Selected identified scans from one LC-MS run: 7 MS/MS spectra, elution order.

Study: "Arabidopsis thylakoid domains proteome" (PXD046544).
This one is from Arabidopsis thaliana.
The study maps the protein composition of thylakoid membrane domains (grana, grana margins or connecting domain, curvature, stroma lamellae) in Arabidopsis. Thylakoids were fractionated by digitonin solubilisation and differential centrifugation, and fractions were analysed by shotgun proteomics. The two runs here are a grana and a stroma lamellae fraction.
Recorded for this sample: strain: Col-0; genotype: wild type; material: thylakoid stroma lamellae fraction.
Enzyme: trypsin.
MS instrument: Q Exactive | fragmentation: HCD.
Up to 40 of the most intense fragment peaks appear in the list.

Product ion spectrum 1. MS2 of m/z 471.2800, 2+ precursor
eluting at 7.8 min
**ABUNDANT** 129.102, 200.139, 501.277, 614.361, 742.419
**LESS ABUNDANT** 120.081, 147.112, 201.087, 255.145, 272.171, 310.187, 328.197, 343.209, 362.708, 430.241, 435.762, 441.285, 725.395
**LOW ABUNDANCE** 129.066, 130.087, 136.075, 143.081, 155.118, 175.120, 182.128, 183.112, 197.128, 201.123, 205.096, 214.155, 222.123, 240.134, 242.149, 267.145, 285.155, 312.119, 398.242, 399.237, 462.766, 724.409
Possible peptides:
- AKQIASAPR, 0.99
Mods: none; Chemical formula: C40H72N14O12; Calculated mass: 940.5454 Da; Protein: Photosystem I iron-sulfur center (psaC, P62090); Residues whose order the peaks leave open: none
Marked peaks: y7 742.42, y5 501.28, y6 614.36, b2 200.14, b3 328.20, y4 430.24, y7-NH3 725.40, y7-H2O^2 362.71, y8^2 435.76, y2-NH3 255.15, y2 272.17, b3-H2O 310.19, b4 441.29, y3 343.21, b2-NH3 183.11, y7-H2O 724.41, parent-NH3^2 462.77, y1 175.12, int(QI-CO) 214.16, int(QI) 242.15, b2-H2O 182.13

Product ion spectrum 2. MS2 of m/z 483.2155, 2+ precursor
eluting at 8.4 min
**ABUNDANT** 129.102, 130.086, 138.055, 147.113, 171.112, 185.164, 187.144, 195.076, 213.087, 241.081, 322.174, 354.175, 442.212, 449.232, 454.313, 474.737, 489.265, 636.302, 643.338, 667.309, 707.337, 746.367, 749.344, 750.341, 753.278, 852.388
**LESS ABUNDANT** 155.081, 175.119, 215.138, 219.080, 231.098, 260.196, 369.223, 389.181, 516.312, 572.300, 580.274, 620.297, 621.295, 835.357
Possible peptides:
- EEAM(ox)DNLK, 0.99
Mods: oxidation on M4; Chemical formula: C38H64N10O17S; Calculated mass: 964.4172 Da; Residues whose order the peaks leave open: D5-N6
Marked peaks: y1-H2O 129.10, y1 147.11, y4 489.27, y6 707.34, y5 636.30, y6-CH4SO 643.34, b2-H2O 241.08, y1-NH3 130.09, y6-CH4SO^2 322.17, y6^2 354.18, a2 231.10, y2 260.20, y5-CH4SO 572.30

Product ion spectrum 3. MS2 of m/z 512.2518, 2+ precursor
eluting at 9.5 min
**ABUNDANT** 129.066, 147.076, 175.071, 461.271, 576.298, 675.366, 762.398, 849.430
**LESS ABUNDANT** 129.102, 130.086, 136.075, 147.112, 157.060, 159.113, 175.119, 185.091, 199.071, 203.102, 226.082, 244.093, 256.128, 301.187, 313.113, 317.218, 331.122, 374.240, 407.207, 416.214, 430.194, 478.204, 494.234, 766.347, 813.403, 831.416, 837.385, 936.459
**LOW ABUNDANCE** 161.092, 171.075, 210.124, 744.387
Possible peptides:
- SSSSVDSGGLK, 0.99
Mods: none; Chemical formula: C40H70N12O19; Calculated mass: 1022.4880 Da; Residues whose order the peaks leave open: G9-L10
Marked peaks: y9 849.43, y6 576.30, a2 147.08, b2 175.07, y8 762.40, y7 675.37, y5 461.27, b3-H2O 244.09, b2-H2O 157.06, y9-H2O^2 416.21, y1-H2O 129.10, y1 147.11, y1-NH3 130.09, y4 374.24, b4-H2O 331.12, y10 936.46, y9-H2O 831.42, y3 317.22, b5-H2O 430.19, y8-H2O 744.39

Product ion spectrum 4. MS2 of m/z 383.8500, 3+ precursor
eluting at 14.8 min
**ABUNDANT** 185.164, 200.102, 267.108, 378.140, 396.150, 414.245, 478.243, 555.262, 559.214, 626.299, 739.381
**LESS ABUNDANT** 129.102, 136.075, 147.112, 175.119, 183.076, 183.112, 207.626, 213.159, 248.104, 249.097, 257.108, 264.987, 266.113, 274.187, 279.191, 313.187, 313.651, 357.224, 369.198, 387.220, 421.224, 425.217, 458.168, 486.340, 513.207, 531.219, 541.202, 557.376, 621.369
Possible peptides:
- EHEYIGM(ox)VR, 0.99
Mods: oxidation on M7; Chemical formula: C49H76N14O16S; Calculated mass: 1148.5284 Da; Protein: Geranylgeranyl diphosphate reductase, chloroplastic (CHLP, Q9CA67); Residues whose order the peaks leave open: E1-H2
Marked peaks: y4-CH4SO 414.25, y4 478.24, b3 396.15, b3-H2O 378.14, b4 559.21, b2 267.11, y1 175.12, b2-H2O 249.10, imm(Y) 136.08, y2 274.19, b4-H2O 541.20, y3-CH4SO 357.22, y3 421.22, a4 531.22

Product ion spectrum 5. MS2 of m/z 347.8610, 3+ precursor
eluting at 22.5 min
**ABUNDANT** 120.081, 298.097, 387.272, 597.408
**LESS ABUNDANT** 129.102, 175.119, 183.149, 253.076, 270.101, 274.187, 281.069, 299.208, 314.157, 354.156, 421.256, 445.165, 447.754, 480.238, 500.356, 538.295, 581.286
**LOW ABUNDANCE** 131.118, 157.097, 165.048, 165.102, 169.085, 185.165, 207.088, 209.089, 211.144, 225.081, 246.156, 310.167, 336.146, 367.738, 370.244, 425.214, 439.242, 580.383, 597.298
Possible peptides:
- FC(cam)HPILVR, 0.99
Mods: carbamidomethylation on C2; Chemical formula: C48H76N14O10S; Calculated mass: 1040.5590 Da; Residues whose order the peaks leave open: none
Marked peaks: imm(F) 120.08, y5 597.41, int(C(cam)H) 298.10, y3 387.27, y1 175.12, y4 500.36, int(PI-CO) 183.15, y7^2 447.75, int(C(cam)H-CO) 270.10, y2 274.19, y5^2 299.21, b3 445.17, y7-NH3^2 439.24, y6^2 367.74, int(PI) 211.14, y5-NH3 580.38, y3-NH3 370.24

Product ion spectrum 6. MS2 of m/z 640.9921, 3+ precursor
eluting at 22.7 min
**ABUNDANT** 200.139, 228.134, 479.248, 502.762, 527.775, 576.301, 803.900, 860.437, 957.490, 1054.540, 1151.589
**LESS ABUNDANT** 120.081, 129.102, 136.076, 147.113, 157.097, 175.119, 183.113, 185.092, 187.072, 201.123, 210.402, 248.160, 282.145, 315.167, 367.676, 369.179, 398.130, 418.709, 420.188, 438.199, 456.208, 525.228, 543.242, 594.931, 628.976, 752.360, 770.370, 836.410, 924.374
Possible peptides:
- NISPPSSSPPPPSAEEVTK, 0.90
Mods: none; Chemical formula: C83H133N21O31; Calculated mass: 1919.9476 Da; Residues whose order the peaks leave open: N1-I2, P4-S8, P12-V17
Marked peaks: a2 200.14, y9 957.49, y11^2 576.30, y10 1054.54, b2 228.13, y8 860.44, y10^2 527.78, y9^2 479.25, y16^2 803.90, y11 1151.59, b8-H2O 752.36, b8 770.37, int(PPSSS) 456.21, y1-H2O 129.10, int(SP-CO) 157.10, int(SP) 185.09, int(IS) 201.12, y1 147.11, b3 315.17, int(IS-H2O) 183.11, int(SPP) 282.15, int(SPPS) 369.18, y2 248.16

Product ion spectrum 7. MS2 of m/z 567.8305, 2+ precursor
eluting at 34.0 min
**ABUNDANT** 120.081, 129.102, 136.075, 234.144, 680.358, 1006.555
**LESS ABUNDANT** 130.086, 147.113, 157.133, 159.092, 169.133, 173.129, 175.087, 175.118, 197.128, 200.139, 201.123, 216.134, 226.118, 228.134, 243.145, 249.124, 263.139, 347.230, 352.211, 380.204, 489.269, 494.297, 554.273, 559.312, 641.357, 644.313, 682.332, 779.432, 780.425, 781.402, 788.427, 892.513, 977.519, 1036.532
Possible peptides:
- KNLVADFISK, 0.99
Mods: none; Chemical formula: C52H87N13O15; Calculated mass: 1133.6445 Da; Residues whose order the peaks leave open: A5-D6
Marked peaks: y1-H2O 129.10, imm(F) 120.08, y6 680.36, y2 234.14, y9 1006.56, y1 147.11, y7 779.43, y8 892.51, b2-NH3 226.12, y4 494.30, parent-NH3^2 559.31, y1-NH3 130.09, b7 788.43, int(NL) 228.13, y2-H2O 216.13, int(NL-CO) 200.14, int(IS) 201.12, b2 243.15, int(IS-CO) 173.13, b6 641.36, y3 347.23